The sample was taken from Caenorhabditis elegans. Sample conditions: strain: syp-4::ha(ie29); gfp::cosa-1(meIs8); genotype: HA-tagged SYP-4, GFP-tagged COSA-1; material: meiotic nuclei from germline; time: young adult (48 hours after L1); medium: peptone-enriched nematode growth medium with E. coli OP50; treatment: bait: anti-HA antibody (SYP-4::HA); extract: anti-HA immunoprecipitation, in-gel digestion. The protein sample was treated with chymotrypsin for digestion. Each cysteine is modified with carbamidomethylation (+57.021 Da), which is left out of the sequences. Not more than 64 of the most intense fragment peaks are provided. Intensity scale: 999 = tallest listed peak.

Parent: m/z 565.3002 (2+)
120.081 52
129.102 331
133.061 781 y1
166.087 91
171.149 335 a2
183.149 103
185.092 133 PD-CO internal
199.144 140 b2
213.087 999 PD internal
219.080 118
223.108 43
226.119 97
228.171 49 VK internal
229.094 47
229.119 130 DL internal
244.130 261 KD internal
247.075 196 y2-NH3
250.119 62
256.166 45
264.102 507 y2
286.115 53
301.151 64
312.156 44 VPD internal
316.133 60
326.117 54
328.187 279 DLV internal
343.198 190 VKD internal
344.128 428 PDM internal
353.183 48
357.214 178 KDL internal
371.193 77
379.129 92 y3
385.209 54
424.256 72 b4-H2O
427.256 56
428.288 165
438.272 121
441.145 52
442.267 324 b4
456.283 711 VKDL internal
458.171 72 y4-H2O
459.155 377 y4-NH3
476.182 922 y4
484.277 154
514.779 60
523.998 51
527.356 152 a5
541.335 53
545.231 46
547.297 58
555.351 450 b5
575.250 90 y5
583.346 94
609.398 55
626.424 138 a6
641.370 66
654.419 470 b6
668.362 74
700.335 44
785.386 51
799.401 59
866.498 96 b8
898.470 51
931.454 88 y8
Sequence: VVKDLVPDMN
P(correct): 0.99
Close rivals: none found
Mods: none
Molecular formula: C49H84N12O16S
Intensity explained: 76%
Bonds covered: 7 of 9
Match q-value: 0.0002